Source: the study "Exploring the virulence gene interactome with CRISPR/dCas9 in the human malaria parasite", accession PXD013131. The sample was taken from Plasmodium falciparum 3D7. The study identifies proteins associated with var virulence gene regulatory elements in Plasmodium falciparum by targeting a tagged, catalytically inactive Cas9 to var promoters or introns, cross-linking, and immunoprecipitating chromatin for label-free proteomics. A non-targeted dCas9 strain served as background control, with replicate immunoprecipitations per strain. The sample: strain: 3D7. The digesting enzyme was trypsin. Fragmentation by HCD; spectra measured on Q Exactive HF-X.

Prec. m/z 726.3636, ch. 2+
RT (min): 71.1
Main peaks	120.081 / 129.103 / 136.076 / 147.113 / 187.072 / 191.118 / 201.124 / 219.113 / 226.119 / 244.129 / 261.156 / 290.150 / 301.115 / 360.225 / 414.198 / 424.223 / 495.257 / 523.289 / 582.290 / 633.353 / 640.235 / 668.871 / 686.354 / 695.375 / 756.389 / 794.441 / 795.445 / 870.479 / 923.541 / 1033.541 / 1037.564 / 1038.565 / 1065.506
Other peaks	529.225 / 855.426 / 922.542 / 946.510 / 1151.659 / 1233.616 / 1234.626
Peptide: FAAESFLYYNVK 0.95
Monoisotopic mass: 1450.7133 Da
Bonds covered: 8 of 11
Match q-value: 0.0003
Protein match: Protein phosphatase PPM11, putative (PF3D7_1208900, Q8I5V9)
Location: 895-906
Species: Plasmodium falciparum
Neutral mass: 1450.713 Da
Residues whose order the peaks leave open: F1-A2, F6-L7, N10-V11
Peak identities: 129.103 = y1-H2O, 120.081 = imm F, 219.113 = b2, 136.076 = imm Y, 147.113 = y1, 191.118 = a2, 523.289 = y4, 1033.541 = y8, 424.223 = int(FLY), 290.150 = b3, 686.354 = y5, 360.225 = y3, 1234.626 = y10 M+1, 1233.616 = y10, 946.510 = y7